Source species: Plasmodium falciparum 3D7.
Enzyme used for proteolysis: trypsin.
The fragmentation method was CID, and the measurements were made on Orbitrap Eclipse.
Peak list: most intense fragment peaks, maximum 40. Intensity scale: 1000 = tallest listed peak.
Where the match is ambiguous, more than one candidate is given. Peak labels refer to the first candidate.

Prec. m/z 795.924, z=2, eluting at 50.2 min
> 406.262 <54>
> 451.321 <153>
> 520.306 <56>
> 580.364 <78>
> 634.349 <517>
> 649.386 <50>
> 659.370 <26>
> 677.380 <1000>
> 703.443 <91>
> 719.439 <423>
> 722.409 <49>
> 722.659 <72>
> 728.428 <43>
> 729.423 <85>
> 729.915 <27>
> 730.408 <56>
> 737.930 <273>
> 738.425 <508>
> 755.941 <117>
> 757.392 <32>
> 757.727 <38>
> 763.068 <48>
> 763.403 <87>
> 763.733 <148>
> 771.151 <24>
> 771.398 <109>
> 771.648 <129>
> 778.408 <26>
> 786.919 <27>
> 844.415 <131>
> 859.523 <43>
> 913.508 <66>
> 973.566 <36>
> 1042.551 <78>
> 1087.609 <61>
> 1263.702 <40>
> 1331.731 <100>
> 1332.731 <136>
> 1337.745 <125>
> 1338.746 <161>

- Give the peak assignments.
  406.262 [b1+], 451.321 [y1+], 520.306 [b2+], 580.364 [y2+], 634.349 [b3+], 649.386 [y3-H3PO4+], 729.423 [b4-H2O+], 730.408 [b4-NH3+], 786.919 [parent-H2O++], 844.415 [y4+], 859.523 [y5-H3PO4+], 913.508 [b6-H3PO4+], 973.566 [y6-H3PO4+], 1042.551 [b7-H3PO4+], 1087.609 [y7-H3PO4+]

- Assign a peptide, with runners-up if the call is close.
  [+304.2071]-TNNIPS[+79.9663]EK[+304.2071] (prob. 99%)

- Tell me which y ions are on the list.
  y1, y2 and y4.

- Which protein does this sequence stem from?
  Vacuolar protein sorting-associated protein 9, putative (PF3D7_0815800, Q8IAZ5), residues 656 to 663.

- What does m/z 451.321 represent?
  The ion observed at m/z 451.321 is y1+. It represents the last residue (K), charge 1+.